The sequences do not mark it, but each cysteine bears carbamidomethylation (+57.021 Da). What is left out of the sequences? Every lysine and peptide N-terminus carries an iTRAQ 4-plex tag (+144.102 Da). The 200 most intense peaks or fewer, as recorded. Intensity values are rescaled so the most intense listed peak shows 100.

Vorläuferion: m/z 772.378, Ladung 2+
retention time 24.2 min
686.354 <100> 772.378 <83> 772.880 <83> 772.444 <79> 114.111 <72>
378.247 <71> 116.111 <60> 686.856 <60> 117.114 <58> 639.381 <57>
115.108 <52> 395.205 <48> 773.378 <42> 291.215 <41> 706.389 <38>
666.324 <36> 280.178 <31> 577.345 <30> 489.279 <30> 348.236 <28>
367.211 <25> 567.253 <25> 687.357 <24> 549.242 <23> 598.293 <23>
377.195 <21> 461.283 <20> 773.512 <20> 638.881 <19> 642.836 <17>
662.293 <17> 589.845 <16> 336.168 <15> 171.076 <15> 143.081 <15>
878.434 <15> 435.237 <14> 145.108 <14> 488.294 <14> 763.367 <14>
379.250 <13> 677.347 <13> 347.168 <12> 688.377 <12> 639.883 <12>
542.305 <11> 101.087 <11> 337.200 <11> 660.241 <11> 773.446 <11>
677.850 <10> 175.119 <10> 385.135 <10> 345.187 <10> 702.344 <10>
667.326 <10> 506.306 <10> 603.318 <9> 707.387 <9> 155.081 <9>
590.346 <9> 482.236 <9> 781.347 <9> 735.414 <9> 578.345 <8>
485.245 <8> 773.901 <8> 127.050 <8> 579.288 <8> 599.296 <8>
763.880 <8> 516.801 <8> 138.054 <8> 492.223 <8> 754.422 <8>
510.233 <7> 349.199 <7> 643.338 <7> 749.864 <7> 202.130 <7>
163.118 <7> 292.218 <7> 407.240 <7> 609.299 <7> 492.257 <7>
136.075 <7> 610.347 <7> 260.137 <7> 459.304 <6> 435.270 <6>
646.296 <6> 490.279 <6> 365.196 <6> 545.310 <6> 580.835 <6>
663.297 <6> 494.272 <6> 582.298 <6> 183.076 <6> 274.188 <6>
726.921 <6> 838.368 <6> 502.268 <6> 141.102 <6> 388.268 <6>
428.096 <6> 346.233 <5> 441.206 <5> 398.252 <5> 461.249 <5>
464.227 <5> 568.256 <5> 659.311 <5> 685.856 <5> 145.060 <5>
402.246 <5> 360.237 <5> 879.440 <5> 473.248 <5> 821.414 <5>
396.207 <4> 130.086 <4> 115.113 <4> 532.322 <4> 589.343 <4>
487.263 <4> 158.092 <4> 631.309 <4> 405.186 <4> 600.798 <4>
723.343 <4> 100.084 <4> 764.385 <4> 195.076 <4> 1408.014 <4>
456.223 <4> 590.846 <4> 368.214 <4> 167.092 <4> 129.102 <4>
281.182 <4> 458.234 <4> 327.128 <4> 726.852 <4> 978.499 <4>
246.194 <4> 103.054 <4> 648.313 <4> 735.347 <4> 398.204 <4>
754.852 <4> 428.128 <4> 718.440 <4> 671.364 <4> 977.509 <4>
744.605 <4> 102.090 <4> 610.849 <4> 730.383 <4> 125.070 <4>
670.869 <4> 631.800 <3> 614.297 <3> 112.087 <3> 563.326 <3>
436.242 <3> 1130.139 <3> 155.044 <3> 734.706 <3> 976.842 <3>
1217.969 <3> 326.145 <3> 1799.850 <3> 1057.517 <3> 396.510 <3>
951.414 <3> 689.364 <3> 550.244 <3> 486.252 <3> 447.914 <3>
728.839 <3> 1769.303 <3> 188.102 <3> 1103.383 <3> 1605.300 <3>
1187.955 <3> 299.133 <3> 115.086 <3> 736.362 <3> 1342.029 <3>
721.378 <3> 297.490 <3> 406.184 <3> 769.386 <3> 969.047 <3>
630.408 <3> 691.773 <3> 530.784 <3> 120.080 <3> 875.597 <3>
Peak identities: no ion series assigned
Candidates: unassigned
Precursor neutral mass: 1542.741 Da

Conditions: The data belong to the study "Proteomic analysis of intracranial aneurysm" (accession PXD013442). Biological source: Homo sapiens. Experimental condition: material: brain vessel tissue; groups in itraq mix: control and three intracranial aneurysm subgroups (pooled). Proteins were proteolysed with trypsin. Measured on LTQ Orbitrap (HCD).